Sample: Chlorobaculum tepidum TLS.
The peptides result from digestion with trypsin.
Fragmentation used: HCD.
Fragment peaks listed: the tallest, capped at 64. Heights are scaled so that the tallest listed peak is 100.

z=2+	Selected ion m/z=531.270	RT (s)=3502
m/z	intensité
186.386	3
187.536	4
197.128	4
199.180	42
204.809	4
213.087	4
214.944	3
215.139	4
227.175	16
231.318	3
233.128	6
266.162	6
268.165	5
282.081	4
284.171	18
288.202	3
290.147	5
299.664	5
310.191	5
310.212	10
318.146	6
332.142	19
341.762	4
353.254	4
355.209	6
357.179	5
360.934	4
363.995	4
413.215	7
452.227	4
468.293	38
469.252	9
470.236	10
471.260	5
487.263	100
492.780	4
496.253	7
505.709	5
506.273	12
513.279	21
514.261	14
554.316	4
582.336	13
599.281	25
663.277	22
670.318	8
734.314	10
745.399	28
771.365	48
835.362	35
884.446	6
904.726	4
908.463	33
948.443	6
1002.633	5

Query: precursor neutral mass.
With 1.00728 as the proton mass, (m/z − 1.00728) × 2 = 1060.525 Da.

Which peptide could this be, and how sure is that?
ILTAPM(+15.99)EDR
Assignment confidence: 0.99

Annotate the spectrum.
290.15  y2
663.28  y5
332.14  y5^2
734.31  y6
835.36  y7
948.44  y8
227.18  b2
599.28  y5-64
670.32  y6-64
771.37  y7-64
884.45  y8-64
310.21  b3-18
199.18  a2
Likely co-fragmented peptide: GPYYNLAHK [z=2] - y2 284.17, b3 318.15, y3 355.21, y4 468.29, y5 582.34, y6 745.40, y7 908.46